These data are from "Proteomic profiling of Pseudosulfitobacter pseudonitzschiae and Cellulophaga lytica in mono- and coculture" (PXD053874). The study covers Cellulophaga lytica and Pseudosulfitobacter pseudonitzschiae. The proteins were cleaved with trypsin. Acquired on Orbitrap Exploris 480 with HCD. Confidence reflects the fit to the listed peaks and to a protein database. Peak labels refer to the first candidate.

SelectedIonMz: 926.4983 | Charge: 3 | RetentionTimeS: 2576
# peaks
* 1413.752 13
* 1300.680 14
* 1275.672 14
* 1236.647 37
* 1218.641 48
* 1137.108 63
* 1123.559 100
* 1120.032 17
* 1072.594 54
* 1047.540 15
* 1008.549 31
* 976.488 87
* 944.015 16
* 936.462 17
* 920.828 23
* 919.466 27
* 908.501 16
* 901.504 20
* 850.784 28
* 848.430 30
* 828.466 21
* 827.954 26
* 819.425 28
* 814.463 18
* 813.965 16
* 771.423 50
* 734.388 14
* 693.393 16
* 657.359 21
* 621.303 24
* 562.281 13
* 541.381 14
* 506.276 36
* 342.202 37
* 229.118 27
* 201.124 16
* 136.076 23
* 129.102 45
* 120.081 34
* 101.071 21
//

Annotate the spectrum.
506.276 -> y4, 621.303 -> y5, 734.388 -> y6, 848.430 -> y7, 919.466 -> y8, 976.488 -> y9, 1123.559 -> y10, 562.281 -> y10^2, 1236.647 -> y11, 944.015 -> y17^2, 1008.549 -> y18^2, 1072.594 -> y19^2, 1137.108 -> y20^2, 1218.641 -> y21^2, 229.118 -> b2, 342.202 -> b3, 1047.540 -> b8, 1300.680 -> b11, 771.423 -> b13^2, 827.954 -> b14^2, 901.504 -> b15^2, 201.124 -> a2, 920.828 -> prec-NH3^3, 101.071 -> imm. Q, 120.081 -> imm. F, 136.076 -> imm. Y

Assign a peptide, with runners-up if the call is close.
LDIYEKERPVGIQIFGANLDSMLR
Est. probability: 0.99